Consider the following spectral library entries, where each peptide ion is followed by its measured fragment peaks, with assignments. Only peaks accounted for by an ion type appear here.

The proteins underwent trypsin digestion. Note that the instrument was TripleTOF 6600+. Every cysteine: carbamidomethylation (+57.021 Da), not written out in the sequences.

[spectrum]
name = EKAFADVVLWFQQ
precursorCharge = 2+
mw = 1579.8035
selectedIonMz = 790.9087
120.08  888 <immonium F>
130.05  446 <y1-NH3>
147.08  223 <y1>
258.11  780 <y2-NH3>
275.14  999 <y2>
405.18  668 <y3-NH3>
422.21  223 <y3>
462.21  334 <internal WFQ>
476.26  223 <b4>
608.28  334 <y4>
662.31  223 <b6>
743.37  223 <b7-H2O>
761.37  229 <b7>
955.52  223 <b9-H2O>
973.55  557 <b9>
1159.60  668 <b10>
1306.69  780 <b11>
Probability correct: 0.95

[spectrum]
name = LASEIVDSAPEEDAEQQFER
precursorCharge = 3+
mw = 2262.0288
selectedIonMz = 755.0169
175.12  293 <y1>
227.10  293 <internal PE>
356.14  428 <internal PEE>
383.19  234 <b4-H2O>
401.20  293 <b4>
451.23  644 <y3>
471.17  586 <internal PEED>
514.29  234 <b5>
579.28  238 <y4>
613.35  430 <b6>
671.25  234 <internal PEEDAE>
690.31  410 <y5-NH3>
707.34  999 <y5>
728.38  269 <b7>
797.41  293 <b8-H2O>
836.38  662 <y6>
868.45  469 <b9-H2O>
907.42  645 <y7>
1022.45  647 <y8>
1151.48  703 <y9>
1280.52  238 <y10>
1377.59  662 <y11>
Probability correct: 0.99